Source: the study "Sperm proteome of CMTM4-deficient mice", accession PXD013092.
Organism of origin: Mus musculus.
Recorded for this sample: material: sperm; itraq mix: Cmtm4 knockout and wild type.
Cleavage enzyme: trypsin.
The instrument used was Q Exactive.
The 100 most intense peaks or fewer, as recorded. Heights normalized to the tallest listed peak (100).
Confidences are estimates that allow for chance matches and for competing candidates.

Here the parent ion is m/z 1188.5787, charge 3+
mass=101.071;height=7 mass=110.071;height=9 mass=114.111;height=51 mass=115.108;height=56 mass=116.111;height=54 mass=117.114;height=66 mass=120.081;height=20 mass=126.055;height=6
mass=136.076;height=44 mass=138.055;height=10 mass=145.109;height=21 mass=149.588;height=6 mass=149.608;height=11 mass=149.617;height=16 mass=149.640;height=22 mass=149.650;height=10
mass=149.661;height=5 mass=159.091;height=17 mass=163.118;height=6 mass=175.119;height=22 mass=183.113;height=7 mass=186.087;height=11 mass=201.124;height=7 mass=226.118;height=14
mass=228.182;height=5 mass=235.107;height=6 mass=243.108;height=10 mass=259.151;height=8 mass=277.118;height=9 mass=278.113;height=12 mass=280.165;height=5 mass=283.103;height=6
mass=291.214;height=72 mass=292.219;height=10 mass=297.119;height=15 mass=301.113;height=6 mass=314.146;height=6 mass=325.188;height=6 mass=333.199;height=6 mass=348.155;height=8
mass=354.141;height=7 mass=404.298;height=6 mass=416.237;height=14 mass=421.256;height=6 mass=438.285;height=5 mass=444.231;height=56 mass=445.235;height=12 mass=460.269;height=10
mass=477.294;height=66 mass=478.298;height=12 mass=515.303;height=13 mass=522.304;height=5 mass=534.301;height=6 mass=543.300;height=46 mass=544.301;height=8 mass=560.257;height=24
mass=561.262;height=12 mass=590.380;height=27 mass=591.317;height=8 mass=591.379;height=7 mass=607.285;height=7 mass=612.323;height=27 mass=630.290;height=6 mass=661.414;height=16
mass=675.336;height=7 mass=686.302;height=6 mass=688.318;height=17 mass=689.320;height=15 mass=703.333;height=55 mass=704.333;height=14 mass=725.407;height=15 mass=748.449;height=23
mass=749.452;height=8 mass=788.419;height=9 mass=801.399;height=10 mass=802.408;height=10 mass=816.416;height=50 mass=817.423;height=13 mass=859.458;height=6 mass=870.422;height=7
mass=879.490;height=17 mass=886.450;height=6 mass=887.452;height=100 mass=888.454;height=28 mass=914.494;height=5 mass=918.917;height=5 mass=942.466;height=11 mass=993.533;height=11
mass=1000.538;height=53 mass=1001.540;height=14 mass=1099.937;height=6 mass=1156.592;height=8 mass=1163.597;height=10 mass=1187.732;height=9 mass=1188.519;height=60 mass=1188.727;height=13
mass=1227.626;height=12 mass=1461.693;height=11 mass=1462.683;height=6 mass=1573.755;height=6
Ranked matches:
1. (itraq4)-NGQVC(cam)LALYGDGAANQGQVFEAYNMSALWK(itraq4)	0.99
Mods: an iTRAQ 4-plex tag on the N-terminus, carbamidomethylation on C5 and an iTRAQ 4-plex tag on K30 | Monoisotopic mass: 3562.7217 Da | Precursor error: -2.1 ppm | Explained intensity: 71% | Cleavages seen: 17 of 29 | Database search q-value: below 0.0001 | Measured neutral mass: 3562.714 Da | Order not shown by the fragments: G2-Q3, G10-E21
Annotation: 101.071 imm. Q | 114.111 reporter | 115.108 reporter | 116.111 reporter | 117.114 reporter | 120.081 imm. F | 136.076 imm. Y | 145.109 cleaved tag | 159.091 imm. W | 186.087 int. GQ | 235.107 int. AY | 243.108 int. NQ | 259.151 b(1) | 277.118 int. FE | 278.113 int. YN | 291.214 y(1) | 292.219 y(1) M+1 | 301.113 int. GDGA | 314.146 int. ANQ | 348.155 int. FEA | 416.237 a(3) | 444.231 b(3) | 445.235 b(3) M+1 | 460.269 y(2)-17 | 477.294 y(2) | 478.298 y(2) M+1 | 515.303 a(4) | 543.300 b(4) | 544.301 b(4) M+1 | 590.380 y(3) | 591.379 y(3) M+1 | 661.414 y(4) | 675.336 a(5) | 686.302 b(5)-17 | 703.333 b(5) | 704.333 b(5) M+1 | 748.449 y(5) | 749.452 y(5) M+1 | 788.419 a(6) | 816.416 b(6) | 817.423 b(6) M+1 | 859.458 a(7) | 870.422 b(7)-17 | 879.490 y(6) | 887.452 b(7) | 888.454 b(7) M+1 | 993.533 y(7) | 1000.538 b(8) | 1001.540 b(8) M+1 | 1156.592 y(8) | 1163.597 b(9) | 1227.626 y(9)